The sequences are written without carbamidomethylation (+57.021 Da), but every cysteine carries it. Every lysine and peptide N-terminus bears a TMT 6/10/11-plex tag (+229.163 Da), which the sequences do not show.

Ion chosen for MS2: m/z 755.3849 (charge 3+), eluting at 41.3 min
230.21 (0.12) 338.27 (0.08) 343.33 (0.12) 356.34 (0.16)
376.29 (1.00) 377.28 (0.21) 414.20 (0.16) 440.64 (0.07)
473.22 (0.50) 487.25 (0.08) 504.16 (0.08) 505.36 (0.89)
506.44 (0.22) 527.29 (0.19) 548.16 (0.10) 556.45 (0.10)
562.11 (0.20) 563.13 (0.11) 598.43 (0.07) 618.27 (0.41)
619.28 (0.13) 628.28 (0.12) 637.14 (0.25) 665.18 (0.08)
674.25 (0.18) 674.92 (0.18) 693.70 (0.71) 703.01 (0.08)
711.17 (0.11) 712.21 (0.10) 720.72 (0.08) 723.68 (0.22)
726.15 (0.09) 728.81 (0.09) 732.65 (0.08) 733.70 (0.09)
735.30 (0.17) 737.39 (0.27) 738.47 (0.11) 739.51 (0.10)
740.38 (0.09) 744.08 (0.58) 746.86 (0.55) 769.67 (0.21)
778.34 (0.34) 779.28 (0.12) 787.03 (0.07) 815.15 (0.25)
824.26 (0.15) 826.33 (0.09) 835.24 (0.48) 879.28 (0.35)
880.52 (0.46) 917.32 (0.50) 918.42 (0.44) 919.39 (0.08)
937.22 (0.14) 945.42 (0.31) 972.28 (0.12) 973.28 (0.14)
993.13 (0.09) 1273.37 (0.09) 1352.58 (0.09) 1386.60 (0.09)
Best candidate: SASSPEEPEEITCLEK [confident]
Mods: only the fixed ones
Elemental formula: C90[13C]8H160N20[15N]2O36S
Precursor error: +1.5 ppm
Bond coverage: 8 of 15
Termini: one end was not made by the enzyme
Stretches of unproven order: S1-S4, P5-E7, P8-E10
What each peak is: 376.29 y1; 505.36 y2; 618.27 y3; 778.34 y4; 879.28 y5; 440.64 y5 2+; 674.25 y9 2+; 562.11 b4; 917.32 b7; 637.14 b10 2+; 693.70 b11 2+; 744.08 b12 2+; 824.26 b13 2+; 880.52 b14 2+; 945.42 b15 2+; 487.25 y2-H2O; 377.28 y1 isotope; 506.44 y2 isotope; 619.28 y3 isotope; 779.28 y4 isotope

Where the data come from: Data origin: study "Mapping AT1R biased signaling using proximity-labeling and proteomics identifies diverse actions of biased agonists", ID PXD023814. The sample under study is from Homo sapiens. The sample: material: cells (streptavidin-enriched proximity-labeled proteins); genotype: doxycycline-inducible AT1R-APEX overexpression; extract: biotin-streptavidin enrichment; method: TMT multiplexed labeling, Orbitrap. Protease: trypsin. Fragmentation was done with CID. Fragment tolerance: 0.5 m/z.